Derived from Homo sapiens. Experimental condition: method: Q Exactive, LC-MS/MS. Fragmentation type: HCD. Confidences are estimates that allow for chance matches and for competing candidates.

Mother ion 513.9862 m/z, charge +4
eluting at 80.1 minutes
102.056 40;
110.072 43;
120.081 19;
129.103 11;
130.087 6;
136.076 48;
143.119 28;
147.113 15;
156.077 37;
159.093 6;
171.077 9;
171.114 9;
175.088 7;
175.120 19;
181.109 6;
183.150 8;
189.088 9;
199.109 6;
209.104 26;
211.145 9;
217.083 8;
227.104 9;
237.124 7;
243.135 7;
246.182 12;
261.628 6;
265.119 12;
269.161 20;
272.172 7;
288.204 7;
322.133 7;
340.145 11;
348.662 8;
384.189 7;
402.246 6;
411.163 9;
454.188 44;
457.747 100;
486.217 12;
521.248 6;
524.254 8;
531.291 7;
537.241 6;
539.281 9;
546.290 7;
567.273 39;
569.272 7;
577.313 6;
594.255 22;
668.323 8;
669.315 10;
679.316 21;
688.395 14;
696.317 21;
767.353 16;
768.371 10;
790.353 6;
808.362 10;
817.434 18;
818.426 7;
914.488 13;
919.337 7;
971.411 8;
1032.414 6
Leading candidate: HAMNLEAVN(deam)TYEGTHDIH
Match confidence: 99%
Alternatives: none in contention
Mods: deamidation on N9 | Molecular formula: C87H129N25O31S | Precursor mass error: +7.3 ppm | Explained intensity: 59% | Protein match: Glutaryl-CoA dehydrogenase, mitochondrial (GCDH, Q92947) | Position in protein: 403-420
Assignments: y1 (156.077) | y2 (269.161) | y3 (384.189) | y4 (521.248) | y6 (679.316) | y7 (808.362) | y8^2 (486.217) | y10^2 (594.255) | b2 (209.104) | b3 (340.145) | b4 (454.188) | b5 (567.273) | b6 (696.317) | b6^2 (348.662) | b7 (767.353) | y7-18 (790.353) | b3-18 (322.133) | a2 (181.109) | a5 (539.281) | a6 (668.323) | int(AV-28) (143.119) | int(AV) (171.114) | int(N(deam)T-28) (189.088) | int(N(deam)T) (217.083) | int(TY-28) (237.124) | int(LE) (243.135) | int(TY) (265.119) | int(GTHD) (411.163) | E immonium (102.056) | H immonium (110.072) | Y immonium (136.076)